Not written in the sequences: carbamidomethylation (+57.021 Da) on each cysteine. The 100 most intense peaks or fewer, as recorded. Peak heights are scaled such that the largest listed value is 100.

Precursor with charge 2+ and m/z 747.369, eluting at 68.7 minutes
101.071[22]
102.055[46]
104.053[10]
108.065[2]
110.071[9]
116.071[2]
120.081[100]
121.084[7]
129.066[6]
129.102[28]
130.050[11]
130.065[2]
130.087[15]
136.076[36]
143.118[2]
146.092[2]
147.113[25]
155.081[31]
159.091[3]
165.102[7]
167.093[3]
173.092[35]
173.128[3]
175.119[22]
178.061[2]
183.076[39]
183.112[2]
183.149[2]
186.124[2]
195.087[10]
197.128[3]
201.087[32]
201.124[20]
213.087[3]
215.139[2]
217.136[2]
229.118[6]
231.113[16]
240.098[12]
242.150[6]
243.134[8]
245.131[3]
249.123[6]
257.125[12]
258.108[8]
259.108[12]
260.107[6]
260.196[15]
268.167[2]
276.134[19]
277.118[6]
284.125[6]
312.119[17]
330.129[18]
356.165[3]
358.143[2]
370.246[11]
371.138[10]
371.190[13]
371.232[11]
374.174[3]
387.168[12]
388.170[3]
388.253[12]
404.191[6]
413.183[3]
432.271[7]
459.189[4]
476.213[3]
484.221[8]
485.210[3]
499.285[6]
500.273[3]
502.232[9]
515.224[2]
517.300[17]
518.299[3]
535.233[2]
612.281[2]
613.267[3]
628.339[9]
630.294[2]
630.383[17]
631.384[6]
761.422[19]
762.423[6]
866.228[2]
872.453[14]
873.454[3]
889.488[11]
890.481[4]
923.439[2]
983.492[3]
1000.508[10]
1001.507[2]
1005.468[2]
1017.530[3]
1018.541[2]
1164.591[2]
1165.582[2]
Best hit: EAEFQQMLEQLK (firm, 99%)
Molecular formula: C65H104N16O22S; Theoretical neutral mass: 1492.7232 Da; Explained intensity: 70%; Bonds covered: 10 of 11; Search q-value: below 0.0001; Observed mass: 1492.723 Da; Order not shown by the fragments: E1-A2
Annotation: 101.071 = imm Q | 102.055 = a1 | 104.053 = imm M | 120.081 = imm F | 121.084 = imm F 13C | 129.102 = y1-H2O | 130.087 = y1-NH3 | 147.113 = y1 | 173.092 = a2 | 183.076 = b2-H2O | 201.087 = b2 | 215.139 = LE-CO internal | 217.136 = ML-CO internal | 240.098 = EQ-H2O internal | 242.150 = QL internal | 243.134 = LE internal | 245.131 = ML internal | 249.123 = EF-CO internal | 257.125 = QQ internal | 258.108 = EQ internal | 259.108 = EF-H2O internal | 260.107 = QM internal | 260.196 = y2 | 276.134 = FQ internal | 277.118 = EF internal | 312.119 = b3-H2O | 330.129 = b3 | 356.165 = MLE-H2O internal | 370.246 = y3-H2O | 371.190 = LEQ internal | 371.232 = y3-NH3 | 374.174 = MLE internal | 388.253 = y3 | 404.191 = FQQ internal | 459.189 = b4-H2O | 476.213 = AEFQ internal | 499.285 = y4-H2O | 500.273 = y4-NH3 | 502.232 = QMLE internal | 517.300 = y4 | 518.299 = y4 13C | 535.233 = FQQM internal | 630.383 = y5 | 631.384 = y5 13C | 761.422 = y6 | 762.423 = y6 13C | 872.453 = y7-NH3 | 873.454 = y7-NH3 13C | 889.488 = y7 | 1000.508 = y8-NH3 | 1001.507 = y8-NH3 13C | 1017.530 = y8 | 1018.541 = y8 13C

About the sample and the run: The sample was prepared from Mus musculus. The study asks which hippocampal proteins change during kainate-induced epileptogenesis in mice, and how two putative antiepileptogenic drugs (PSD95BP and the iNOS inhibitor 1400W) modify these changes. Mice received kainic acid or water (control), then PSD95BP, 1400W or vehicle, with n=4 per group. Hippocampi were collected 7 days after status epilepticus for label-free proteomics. Recorded for this sample: strain: C57BL/6J; material: hippocampus; time: 7 days after status epilepticus induction. The enzyme used for digestion was trypsin. MS used: Q Exactive.